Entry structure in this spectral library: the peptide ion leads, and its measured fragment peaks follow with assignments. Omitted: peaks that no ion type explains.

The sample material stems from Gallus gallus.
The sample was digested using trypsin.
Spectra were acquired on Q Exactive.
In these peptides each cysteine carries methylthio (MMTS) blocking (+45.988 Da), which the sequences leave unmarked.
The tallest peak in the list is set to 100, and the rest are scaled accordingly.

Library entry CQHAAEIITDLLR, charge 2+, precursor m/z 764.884
moz: 110.072; I: 83.9; assignment: immonium H / moz: 122.009; I: 6.7; assignment: a1 / moz: 175.119; I: 23.6; assignment: y1 / moz: 209.103; I: 35.8; assignment: internal-HA / moz: 278.063; I: 7.8; assignment: b2 / moz: 280.143; I: 5.6; assignment: internal-HAA / moz: 330.165; I: 3.1; assignment: internal-ITD / moz: 385.208; I: 2.8; assignment: internal-AAEI / moz: 397.111; I: 15.5; assignment: b3-H2O / moz: 401.287; I: 29.3; assignment: y3 /
moz: 409.183; I: 6.5; assignment: internal-HAAE / moz: 415.122; I: 58.8; assignment: b3 / moz: 458.163; I: 6.6; assignment: a4 / moz: 486.159; I: 23.5; assignment: b4 / moz: 516.316; I: 4.4; assignment: y4 / moz: 557.201; I: 10.9; assignment: b5 / moz: 617.358; I: 17.0; assignment: y5 / moz: 626.357; I: 51.3; assignment: y11++ / moz: 681.380; I: 5.9; assignment: y12-H2O++ / moz: 686.242; I: 11.9; assignment: b6 /
moz: 730.446; I: 25.0; assignment: y6 / moz: 799.321; I: 6.6; assignment: b7 / moz: 843.530; I: 28.2; assignment: y7 / moz: 954.569; I: 3.4; assignment: y8-H2O / moz: 972.574; I: 36.3; assignment: y8 / moz: 1043.610; I: 100.0; assignment: y9 / moz: 1096.635; I: 2.6; assignment: y10-H2O / moz: 1114.647; I: 90.9; assignment: y10 / moz: 1251.705; I: 24.2; assignment: y11
ID confidence: 99%

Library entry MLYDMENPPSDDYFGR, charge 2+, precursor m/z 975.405
moz: 104.053; I: 7.1; assignment: immonium M / moz: 120.081; I: 1.1; assignment: immonium F / moz: 136.076; I: 12.2; assignment: immonium Y / moz: 175.119; I: 3.3; assignment: y1 / moz: 217.137; I: 25.2; assignment: a2 / moz: 232.138; I: 4.3; assignment: y2 / moz: 245.132; I: 17.9; assignment: b2 / moz: 261.090; I: 4.3; assignment: internal-ME / moz: 279.099; I: 7.2; assignment: internal-YD / moz: 397.172; I: 1.8; assignment: internal-PPSD /
moz: 408.194; I: 2.9; assignment: b3 / moz: 410.138; I: 4.3; assignment: internal-YDM / moz: 478.709; I: 2.2; assignment: y8++ / moz: 490.162; I: 1.6; assignment: internal-DMEN / moz: 512.199; I: 2.5; assignment: internal-PPSDD / moz: 523.222; I: 11.3; assignment: b4 / moz: 527.235; I: 15.8; assignment: y9++ / moz: 539.180; I: 3.4; assignment: internal-YDME / moz: 542.272; I: 15.9; assignment: y4 / moz: 654.267; I: 1.7; assignment: b5 /
moz: 657.303; I: 13.6; assignment: y5 / moz: 755.306; I: 1.5; assignment: y6-NH3 / moz: 772.327; I: 2.0; assignment: y6 / moz: 783.306; I: 2.8; assignment: b6 / moz: 859.355; I: 4.4; assignment: y7 / moz: 956.410; I: 22.4; assignment: y8 / moz: 1035.450; I: 8.5; assignment: y9-H2O / moz: 1053.463; I: 100.0; assignment: y9 / moz: 1150.487; I: 4.0; assignment: y10-NH3 / moz: 1167.505; I: 24.1; assignment: y10 /
moz: 1278.534; I: 4.1; assignment: y11-H2O / moz: 1296.550; I: 13.8; assignment: y11 / moz: 1427.588; I: 8.0; assignment: y12 / moz: 1542.618; I: 7.5; assignment: y13 / moz: 1705.673; I: 3.7; assignment: y14
ID confidence: 99%

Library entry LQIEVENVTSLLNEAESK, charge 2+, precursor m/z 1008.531
moz: 101.071; I: 12.7; assignment: immonium Q / moz: 147.113; I: 9.9; assignment: y1 / moz: 201.123; I: 10.3; assignment: internal-VT / moz: 225.124; I: 18.7; assignment: b2-NH3 / moz: 234.145; I: 11.4; assignment: y2 / moz: 242.150; I: 100.0; assignment: b2 / moz: 345.176; I: 6.7; assignment: y3-H2O / moz: 371.192; I: 10.2; assignment: internal-QIE / moz: 434.225; I: 7.6; assignment: y4 / moz: 470.260; I: 7.9; assignment: internal-QIEV /
moz: 484.279; I: 17.7; assignment: b4 / moz: 583.345; I: 5.9; assignment: b5 / moz: 677.308; I: 29.0; assignment: y6 / moz: 903.477; I: 23.8; assignment: y8 / moz: 990.510; I: 24.2; assignment: y9 / moz: 999.522; I: 10.9; assignment: parent-H2O++ / moz: 1091.554; I: 67.4; assignment: y10 / moz: 1190.620; I: 15.5; assignment: y11 / moz: 1304.667; I: 29.2; assignment: y12 / moz: 1433.710; I: 43.0; assignment: y13 /
moz: 1532.775; I: 27.2; assignment: y14
ID confidence: 98%

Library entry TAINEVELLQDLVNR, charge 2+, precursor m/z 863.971
moz: 101.071; I: 15.6; assignment: immonium Q / moz: 145.097; I: 19.4; assignment: a2 / moz: 175.119; I: 25.0; assignment: y1 / moz: 289.162; I: 19.3; assignment: y2 / moz: 357.179; I: 21.8; assignment: internal-INE / moz: 501.317; I: 25.8; assignment: y4 / moz: 512.232; I: 10.2; assignment: b5-NH3 / moz: 529.261; I: 19.5; assignment: b5 / moz: 616.344; I: 22.7; assignment: y5 / moz: 744.400; I: 51.3; assignment: y6 /
moz: 854.957; I: 17.5; assignment: parent-H2O++ / moz: 857.483; I: 61.4; assignment: y7 / moz: 970.565; I: 55.8; assignment: y8 / moz: 1081.593; I: 11.6; assignment: y9-H2O / moz: 1099.611; I: 100.0; assignment: y9 / moz: 1198.680; I: 60.1; assignment: y10 / moz: 1327.723; I: 27.9; assignment: y11 / moz: 1441.765; I: 44.3; assignment: y12
ID confidence: 99%

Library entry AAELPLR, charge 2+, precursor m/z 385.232
moz: 102.055; I: 24.1; assignment: immonium E / moz: 115.085; I: 85.2; assignment: a2 / moz: 143.082; I: 68.5; assignment: b2 / moz: 175.119; I: 100.0; assignment: y1 / moz: 288.204; I: 23.4; assignment: y2 / moz: 368.229; I: 32.2; assignment: y3-NH3 / moz: 498.340; I: 54.3; assignment: y4 / moz: 627.377; I: 71.2; assignment: y5 / moz: 698.422; I: 15.5; assignment: y6
ID confidence: 99%

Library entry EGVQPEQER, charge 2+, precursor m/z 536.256
moz: 101.072; I: 28.2; assignment: immonium Q / moz: 102.053; I: 9.9; assignment: a1 / moz: 268.129; I: 12.9; assignment: b3-H2O / moz: 285.154; I: 9.5; assignment: internal-GVQ / moz: 304.162; I: 14.6; assignment: y2 / moz: 329.661; I: 7.3; assignment: y5++ / moz: 384.685; I: 14.3; assignment: y6-H2O++ / moz: 432.216; I: 8.1; assignment: y3 / moz: 561.264; I: 5.1; assignment: y4 / moz: 658.316; I: 100.0; assignment: y5 /
moz: 769.348; I: 13.1; assignment: y6-NH3 / moz: 786.378; I: 16.8; assignment: y6
ID confidence: 99%